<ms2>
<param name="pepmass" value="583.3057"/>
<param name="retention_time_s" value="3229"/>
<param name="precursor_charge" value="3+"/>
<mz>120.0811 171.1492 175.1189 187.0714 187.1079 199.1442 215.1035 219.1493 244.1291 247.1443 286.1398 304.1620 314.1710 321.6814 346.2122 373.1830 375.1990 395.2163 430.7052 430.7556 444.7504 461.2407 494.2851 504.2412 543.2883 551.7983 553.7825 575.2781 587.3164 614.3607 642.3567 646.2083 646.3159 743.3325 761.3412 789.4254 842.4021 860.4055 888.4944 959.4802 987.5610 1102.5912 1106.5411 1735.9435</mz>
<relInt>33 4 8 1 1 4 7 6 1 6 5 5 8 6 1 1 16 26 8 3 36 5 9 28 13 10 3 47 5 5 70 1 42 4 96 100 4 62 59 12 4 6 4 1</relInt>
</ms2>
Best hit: RTDGLVFVVDAAEAER (0.99)
Formula: C75H122N22O26; Mass error: +3.0 ppm; Cleavages seen: 12 of 15; Protein match: ADP-ribosylation factor-like protein 4D (ARL4D, P49703); Residues: 93-108; Taxon: Homo sapiens; Neutral mass: 1746.895 Da
Identified fragments: 120.0811 = imm. F; 171.1492 = internal VV-CO; 175.1189 = y1; 187.0714 = internal DA; 187.1079 = internal VD-CO; 199.1442 = internal VV; 215.1035 = internal VD; 219.1493 = internal VF-CO; 247.1443 = internal VF; 286.1398 = internal DGL; 304.1620 = y2; 314.1710 = internal VVD; 321.6814 = b6(2+); 346.2122 = internal VFV; 373.1830 = b3; 375.1990 = y3; 395.2163 = b7(2+); 430.7052 = y8(2+); 444.7504 = b8(2+); 461.2407 = internal FVVD; 494.2851 = b9(2+); 504.2412 = y4; 543.2883 = b5; 551.7983 = b10(2+); 553.7825 = y10(2+); 575.2781 = y5; 587.3164 = b11(2+); 614.3607 = a6; 642.3567 = b6; 646.3159 = y6; 743.3325 = y7-H2O; 761.3412 = y7; 789.4254 = b7; 842.4021 = y8-H2O; 860.4055 = y8; 888.4944 = b8; 959.4802 = y9; 987.5610 = b9; 1102.5912 = b10; 1106.5411 = y10

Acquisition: The sample was sourced from Homo sapiens. The peptides come from proteins digested with trypsin. Peptide fragmentation: HCD.